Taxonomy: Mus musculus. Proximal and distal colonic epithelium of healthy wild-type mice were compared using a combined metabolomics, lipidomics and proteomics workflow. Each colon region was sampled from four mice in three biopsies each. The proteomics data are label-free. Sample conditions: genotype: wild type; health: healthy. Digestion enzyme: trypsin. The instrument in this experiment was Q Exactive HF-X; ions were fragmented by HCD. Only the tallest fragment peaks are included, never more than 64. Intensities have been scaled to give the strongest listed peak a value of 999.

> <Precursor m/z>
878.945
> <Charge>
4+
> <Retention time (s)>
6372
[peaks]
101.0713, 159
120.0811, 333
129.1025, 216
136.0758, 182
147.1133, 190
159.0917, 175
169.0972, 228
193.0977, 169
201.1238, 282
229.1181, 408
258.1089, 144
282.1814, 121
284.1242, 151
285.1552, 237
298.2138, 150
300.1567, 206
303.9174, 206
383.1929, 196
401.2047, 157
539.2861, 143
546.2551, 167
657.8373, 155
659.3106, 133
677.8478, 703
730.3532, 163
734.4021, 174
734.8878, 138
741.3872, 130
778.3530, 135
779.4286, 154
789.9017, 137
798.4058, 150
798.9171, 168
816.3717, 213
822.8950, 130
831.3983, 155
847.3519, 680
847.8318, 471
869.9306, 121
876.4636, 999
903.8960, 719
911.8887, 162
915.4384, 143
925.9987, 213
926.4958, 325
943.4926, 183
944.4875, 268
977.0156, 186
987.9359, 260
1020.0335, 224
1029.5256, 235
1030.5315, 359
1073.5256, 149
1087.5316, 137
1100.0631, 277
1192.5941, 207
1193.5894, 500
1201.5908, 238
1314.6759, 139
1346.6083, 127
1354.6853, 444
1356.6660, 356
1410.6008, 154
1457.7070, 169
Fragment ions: y11 at 1087.5316, y14 at 1354.6853, y14^2 at 677.8478, y15^2 at 734.4021, y16^2 at 798.4058, y18^2 at 876.4636, y19^2 at 925.9987, y21^2 at 1020.0335, y22^2 at 1100.0631, b5 at 659.3106, b6 at 730.3532, b7 at 831.3983, b8 at 944.4875, b9 at 1073.5256, b10 at 1201.5908, b11 at 1314.6759, b11^2 at 657.8373, y16-NH3^2 at 789.9017, b14-H2O^2 at 822.8950, internal GVQ at 285.1552, immonium Q at 101.0713, immonium F at 120.0811, immonium W at 159.0917, y19^2 isotope at 926.4958
Assignment: KSEQWATIEQLC(cam)STVGVQLPGLHEFGAVGGSAR [0.90]
Molecular formula: C153H242N44O49S
Monoisotopic mass: 3511.7518 Da
Explained intensity: 40%
Backbone bonds with an ion: 14 of 32
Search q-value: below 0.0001
Protein: Nuclear protein localization protein 4 homolog (Nploc4, P60670)
Protein positions: 545-577
Organism: Mus musculus
Neutral mass: 3511.751 Da